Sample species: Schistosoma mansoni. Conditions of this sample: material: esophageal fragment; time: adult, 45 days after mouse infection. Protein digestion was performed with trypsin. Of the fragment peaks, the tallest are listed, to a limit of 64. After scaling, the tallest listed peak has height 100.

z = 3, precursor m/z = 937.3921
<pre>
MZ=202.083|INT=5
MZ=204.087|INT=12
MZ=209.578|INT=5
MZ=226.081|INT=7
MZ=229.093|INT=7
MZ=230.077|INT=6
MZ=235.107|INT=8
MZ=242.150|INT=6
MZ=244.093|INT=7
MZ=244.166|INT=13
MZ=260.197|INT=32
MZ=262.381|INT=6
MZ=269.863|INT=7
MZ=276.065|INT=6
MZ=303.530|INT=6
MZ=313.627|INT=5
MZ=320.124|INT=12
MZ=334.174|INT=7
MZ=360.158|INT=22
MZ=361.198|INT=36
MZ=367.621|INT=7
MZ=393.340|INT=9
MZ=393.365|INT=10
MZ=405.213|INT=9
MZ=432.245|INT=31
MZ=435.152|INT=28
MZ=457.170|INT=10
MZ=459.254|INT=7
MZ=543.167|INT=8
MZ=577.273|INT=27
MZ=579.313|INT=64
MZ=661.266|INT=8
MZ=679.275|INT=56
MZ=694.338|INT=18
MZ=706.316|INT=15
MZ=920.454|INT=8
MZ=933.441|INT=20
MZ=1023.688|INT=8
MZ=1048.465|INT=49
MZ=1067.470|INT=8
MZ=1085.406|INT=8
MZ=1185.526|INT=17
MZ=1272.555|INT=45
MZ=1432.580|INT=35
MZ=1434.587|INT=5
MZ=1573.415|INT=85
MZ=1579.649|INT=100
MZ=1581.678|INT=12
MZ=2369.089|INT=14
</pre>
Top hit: VSNNDENEESIFC(cam)SHDNIESEWR 90%
Modified residues: carbamidomethylation on C13; Explained intensity: 37%; Bond coverage: 9 of 22; Protein: Cadherin domain-containing protein (A0A5K4EDH1); Residues: 407-429; Measured neutral mass: 2809.154 Da
Ions assigned: y12 = 1579.649, y8 = 1048.465, y10 = 1272.555, y2 = 361.198, y11 = 1432.580, y4 = 577.273, y7 = 933.441, y9 = 1185.526, y5 = 706.316